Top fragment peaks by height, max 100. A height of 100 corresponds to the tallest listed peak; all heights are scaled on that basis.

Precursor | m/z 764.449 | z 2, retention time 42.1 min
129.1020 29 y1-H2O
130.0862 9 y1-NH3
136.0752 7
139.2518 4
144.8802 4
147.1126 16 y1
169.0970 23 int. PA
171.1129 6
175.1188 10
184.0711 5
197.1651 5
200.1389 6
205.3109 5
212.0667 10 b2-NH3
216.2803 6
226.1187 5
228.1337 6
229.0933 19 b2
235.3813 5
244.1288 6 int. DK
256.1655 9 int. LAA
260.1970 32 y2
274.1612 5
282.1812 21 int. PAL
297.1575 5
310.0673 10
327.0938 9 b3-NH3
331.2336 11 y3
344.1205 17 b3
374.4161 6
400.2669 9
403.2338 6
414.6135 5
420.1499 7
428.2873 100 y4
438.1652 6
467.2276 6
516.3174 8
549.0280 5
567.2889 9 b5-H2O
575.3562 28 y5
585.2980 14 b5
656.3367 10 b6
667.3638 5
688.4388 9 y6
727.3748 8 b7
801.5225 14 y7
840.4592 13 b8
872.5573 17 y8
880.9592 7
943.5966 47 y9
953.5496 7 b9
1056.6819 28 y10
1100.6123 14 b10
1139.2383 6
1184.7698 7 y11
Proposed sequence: NNDKLAALLFPALK
Probability correct: 0.99
Formula: C71H118N18O19
Calculated monoisotopic mass: 1526.8821 Da
Cleavages seen: 12 of 13
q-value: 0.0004
Protein: Uncharacterized protein (Fjoh_3420, A5FEC9)
Residues: 215-228
Taxon: Flavobacterium johnsoniae
Neutral mass: 1526.883 Da
Order not shown by the fragments: none

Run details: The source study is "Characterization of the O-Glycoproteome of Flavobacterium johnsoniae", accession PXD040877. In terms of species, the sample is from Flavobacterium johnsoniae UW101. Sample details: strain: UW101; extract: SDS-PAGE gel bands, trypsin digest. The peptides come from proteins digested with trypsin. MS used: Orbitrap Fusion Lumos.